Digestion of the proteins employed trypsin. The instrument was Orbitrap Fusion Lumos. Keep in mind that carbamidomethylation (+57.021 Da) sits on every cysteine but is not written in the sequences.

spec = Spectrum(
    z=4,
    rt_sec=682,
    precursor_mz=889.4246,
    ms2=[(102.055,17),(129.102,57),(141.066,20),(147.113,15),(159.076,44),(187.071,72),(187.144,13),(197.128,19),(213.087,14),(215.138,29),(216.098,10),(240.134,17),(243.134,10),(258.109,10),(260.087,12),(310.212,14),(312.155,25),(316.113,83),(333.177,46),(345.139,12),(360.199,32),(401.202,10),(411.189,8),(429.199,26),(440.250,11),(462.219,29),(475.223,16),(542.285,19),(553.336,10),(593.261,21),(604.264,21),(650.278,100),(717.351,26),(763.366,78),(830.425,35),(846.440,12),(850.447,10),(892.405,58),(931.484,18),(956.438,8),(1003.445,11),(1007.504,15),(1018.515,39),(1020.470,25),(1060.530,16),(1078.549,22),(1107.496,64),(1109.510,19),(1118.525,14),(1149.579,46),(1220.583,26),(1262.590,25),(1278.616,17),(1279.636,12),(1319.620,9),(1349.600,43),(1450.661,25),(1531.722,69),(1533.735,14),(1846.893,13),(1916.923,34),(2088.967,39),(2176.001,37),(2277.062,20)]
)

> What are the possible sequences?
GEEILIQHSAAETSGDAGEKPDVLSQELGMEGEK
Match confidence: high, 99%
Alternatives: none in contention

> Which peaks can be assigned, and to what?
E immonium = 102.06, y1-H2O+ = 129.10, y1+ = 147.11, a2+ = 159.08, b2+ = 187.07, int PD = 213.09, int EI-CO = 215.14, int SQ = 216.10, int EI = 243.13, int QE = 258.11, int SGD = 260.09, int PDV = 312.16, b3+ = 316.11, y3+ = 333.18, int SQE = 345.14, a4+ = 401.20, b4-H2O+ = 411.19, b4+ = 429.20, int KPDV = 440.25, y4+ = 462.22, b5+ = 542.29, y5+ = 593.26, y6+ = 650.28, y7+ = 763.37, y15++ = 830.43, y8+ = 892.41, y9-NH3+ = 1003.45, b9+ = 1007.50, y9+ = 1020.47, b10-H2O+ = 1060.53, b10+ = 1078.55, y10+ = 1107.50, b22-H2O++ = 1109.51, b22++ = 1118.53, b11+ = 1149.58, y11+ = 1220.58, b12+ = 1278.62, y28++ = 1450.66, y14+ = 1531.72, y18+ = 1916.92, y20+ = 2088.97, y21+ = 2176.00, y22+ = 2277.06

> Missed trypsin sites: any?
None present.

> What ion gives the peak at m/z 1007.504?
The m/z 1007.504 peak is b9+, meaning the first 9 residues (GEEILIQHS), charge 1+.

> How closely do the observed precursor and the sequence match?
m/z (calc) = 889.4255; error = -1.0 ppm.

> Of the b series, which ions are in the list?
b2, b3, b4, b5, b9, b10, b11, b12 and b22.